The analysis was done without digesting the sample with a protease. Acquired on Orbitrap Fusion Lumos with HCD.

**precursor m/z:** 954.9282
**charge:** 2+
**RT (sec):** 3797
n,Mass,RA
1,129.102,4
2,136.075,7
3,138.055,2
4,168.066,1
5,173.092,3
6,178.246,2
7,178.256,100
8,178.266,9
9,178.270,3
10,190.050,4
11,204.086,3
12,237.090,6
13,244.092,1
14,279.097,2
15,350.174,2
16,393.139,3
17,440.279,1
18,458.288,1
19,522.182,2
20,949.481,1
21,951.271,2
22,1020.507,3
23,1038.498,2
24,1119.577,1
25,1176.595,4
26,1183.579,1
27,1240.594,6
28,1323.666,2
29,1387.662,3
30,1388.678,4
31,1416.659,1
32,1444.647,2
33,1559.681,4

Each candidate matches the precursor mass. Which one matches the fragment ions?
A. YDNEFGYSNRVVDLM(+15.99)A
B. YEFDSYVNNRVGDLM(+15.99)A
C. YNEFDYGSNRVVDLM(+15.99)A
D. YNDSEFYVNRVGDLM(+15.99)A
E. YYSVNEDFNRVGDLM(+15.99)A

A fits best. A count of matched b and y ions gives 11 for A, 4 for B, 6 for C, 5 for D and 5 for E.

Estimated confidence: confident
Peak identities: 136.075 Y immonium, 173.092 y2-CH4SO, 237.090 y2, 279.097 b2, 350.174 y3, 393.139 b3, 522.182 b4, 1020.507 y9, 1119.577 y10-CH4SO, 1176.595 y11-CH4SO, 1183.579 y10, 1240.594 y11, 1323.666 y12-CH4SO, 1387.662 y12, 1416.659 a12, 1444.647 b12, 1559.681 b13